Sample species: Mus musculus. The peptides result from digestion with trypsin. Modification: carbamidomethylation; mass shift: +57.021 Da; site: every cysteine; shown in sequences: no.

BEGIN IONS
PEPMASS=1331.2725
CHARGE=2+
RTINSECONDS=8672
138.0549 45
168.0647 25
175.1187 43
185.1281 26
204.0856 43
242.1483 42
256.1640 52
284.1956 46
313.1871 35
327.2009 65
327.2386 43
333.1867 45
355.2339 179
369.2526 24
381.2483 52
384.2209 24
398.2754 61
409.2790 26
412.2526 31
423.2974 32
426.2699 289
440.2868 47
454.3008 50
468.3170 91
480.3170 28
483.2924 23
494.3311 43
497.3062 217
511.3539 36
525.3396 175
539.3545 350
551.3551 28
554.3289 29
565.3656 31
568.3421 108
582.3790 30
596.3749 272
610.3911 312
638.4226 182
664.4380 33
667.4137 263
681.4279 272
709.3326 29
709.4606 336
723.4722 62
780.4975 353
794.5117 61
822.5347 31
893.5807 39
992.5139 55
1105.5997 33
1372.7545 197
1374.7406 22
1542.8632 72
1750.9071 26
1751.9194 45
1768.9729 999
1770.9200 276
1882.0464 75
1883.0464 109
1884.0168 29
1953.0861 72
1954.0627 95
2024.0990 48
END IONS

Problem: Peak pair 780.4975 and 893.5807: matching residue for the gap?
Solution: They sit 113.0832 apart, and that matches leucine or isoleucine (L/I) (residue mass 113.0841).

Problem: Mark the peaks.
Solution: 175.1187 -> y1; 333.1867 -> y3; 992.5139 -> y9; 1105.5997 -> y10; 1372.7545 -> y13; 1542.8632 -> y15; 1768.9729 -> y17; 1882.0464 -> y18; 1953.0861 -> y19; 185.1281 -> b2; 284.1956 -> b3; 355.2339 -> b4; 468.3170 -> b5; 539.3545 -> b6; 638.4226 -> b7; 709.4606 -> b8; 780.4975 -> b9; 893.5807 -> b10; 1751.9194 -> y17-NH3; 327.2386 -> a4; 242.1483 -> int AVA; 256.1640 -> int ALA; 313.1871 -> int AVAA; 381.2483 -> int LPAV; 1883.0464 -> y18 iso1

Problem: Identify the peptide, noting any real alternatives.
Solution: IAVALAVAAIPEGLPAVITTCLALGTR (confidence 0.99)

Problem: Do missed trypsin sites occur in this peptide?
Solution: Zero missed sites.

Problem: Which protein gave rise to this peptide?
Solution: Sarcoplasmic/endoplasmic reticulum calcium ATPase 1 (Atp2a1, Q8R429), residues 298 to 324 (shared; other genes: 2).

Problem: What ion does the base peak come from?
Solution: The ion at m/z 1768.9729 is y17, corresponding to the last 17 residues (PEGLPAVITTCLALGTR), charge 1+.